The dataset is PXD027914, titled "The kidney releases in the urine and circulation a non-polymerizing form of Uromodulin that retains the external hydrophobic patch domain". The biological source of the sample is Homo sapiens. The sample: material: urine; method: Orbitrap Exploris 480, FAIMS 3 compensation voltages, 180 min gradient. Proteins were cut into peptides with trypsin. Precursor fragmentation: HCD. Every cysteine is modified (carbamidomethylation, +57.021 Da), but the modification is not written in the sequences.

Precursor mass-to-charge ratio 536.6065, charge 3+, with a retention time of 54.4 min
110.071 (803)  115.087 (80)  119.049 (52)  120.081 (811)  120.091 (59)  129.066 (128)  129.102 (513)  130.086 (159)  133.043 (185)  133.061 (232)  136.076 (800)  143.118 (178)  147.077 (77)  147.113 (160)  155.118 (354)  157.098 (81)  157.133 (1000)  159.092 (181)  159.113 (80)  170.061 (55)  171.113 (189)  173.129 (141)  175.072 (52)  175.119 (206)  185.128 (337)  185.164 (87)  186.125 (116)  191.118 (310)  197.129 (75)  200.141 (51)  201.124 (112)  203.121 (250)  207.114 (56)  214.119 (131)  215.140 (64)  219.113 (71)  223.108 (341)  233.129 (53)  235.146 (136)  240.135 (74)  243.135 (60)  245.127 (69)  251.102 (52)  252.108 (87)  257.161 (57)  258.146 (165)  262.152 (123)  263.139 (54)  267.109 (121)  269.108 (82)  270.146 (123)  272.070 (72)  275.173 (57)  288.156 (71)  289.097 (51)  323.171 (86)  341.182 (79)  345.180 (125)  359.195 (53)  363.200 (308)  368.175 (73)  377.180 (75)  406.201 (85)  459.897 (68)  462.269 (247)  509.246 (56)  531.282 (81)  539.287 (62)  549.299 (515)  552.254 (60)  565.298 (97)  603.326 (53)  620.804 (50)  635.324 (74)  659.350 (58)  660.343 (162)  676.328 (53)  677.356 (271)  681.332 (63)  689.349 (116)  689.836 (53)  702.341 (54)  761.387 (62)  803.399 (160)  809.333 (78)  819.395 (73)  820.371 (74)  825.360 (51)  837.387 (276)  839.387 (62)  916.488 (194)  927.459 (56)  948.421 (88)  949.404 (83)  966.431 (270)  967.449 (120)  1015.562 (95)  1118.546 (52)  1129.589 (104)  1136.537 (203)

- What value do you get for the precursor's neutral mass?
  1606.798 Da, obtained as 3 × (m/z − 1.00728).

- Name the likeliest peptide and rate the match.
  AISSIGLECQSVTSR (near certain, 99%)

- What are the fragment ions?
  133.04: imm C(cam), 157.13: a2, 175.12: y1, 185.13: b2, 240.14: internal-SIG-H2O, 245.13: y2-NH3, 258.15: internal-SIG, 262.15: y2, 270.15: internal-ISS-H2O, 288.16: internal-ISS, 341.18: b4-H2O, 359.20: b4, 363.20: y3, 462.27: y4, 531.28: y5-H2O, 549.30: y5, 659.35: y6-H2O, 660.34: y6-NH3, 677.36: y6, 820.37: y7-NH3, 837.39: y7, 948.42: y8-H2O, 949.40: y8-NH3, 966.43: y8, 1118.55: y10-H2O, 1136.54: y10

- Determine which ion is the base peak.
  The ion a2 gives the peak at m/z 157.133; it corresponds to the first 2 residues (AI), charge 1+, minus CO.

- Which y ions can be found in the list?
  y1, y2, y3, y4, y5, y6, y7, y8 and y10.

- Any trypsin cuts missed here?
  No site was missed.

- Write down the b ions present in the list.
  b2 and b4.